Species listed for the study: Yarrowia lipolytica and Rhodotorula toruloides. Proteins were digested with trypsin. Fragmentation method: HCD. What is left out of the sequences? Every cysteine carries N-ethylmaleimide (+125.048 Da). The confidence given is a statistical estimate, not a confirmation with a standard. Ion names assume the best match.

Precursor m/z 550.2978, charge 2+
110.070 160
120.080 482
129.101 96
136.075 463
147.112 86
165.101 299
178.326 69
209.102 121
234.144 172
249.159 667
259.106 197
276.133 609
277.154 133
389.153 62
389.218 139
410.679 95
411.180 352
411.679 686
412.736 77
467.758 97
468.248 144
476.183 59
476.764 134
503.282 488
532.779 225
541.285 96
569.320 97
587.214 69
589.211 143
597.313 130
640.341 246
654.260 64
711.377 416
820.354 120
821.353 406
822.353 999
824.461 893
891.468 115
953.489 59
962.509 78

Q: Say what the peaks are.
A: 824.461 [y8+], 276.133 [b2+], 503.282 [y5+], 120.080 [imm. F], 711.377 [y7+], 640.341 [y6+], 259.106 [b2-NH3+], 110.070 [imm. H], 389.218 [b3+], 476.764 [y9++], 597.313 [b5+], 209.102 [internal AH], 467.758 [y9-H2O++], 569.320 [a5+], 129.101 [y1-H2O+], 147.112 [y1+], 412.736 [y8++], 953.489 [b9+]

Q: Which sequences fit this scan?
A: FQLAHPSATK
Confidence: 0.99

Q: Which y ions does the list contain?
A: y1, y5, y6, y7, y8 and y9.

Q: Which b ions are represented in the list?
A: b2, b3, b5 and b9.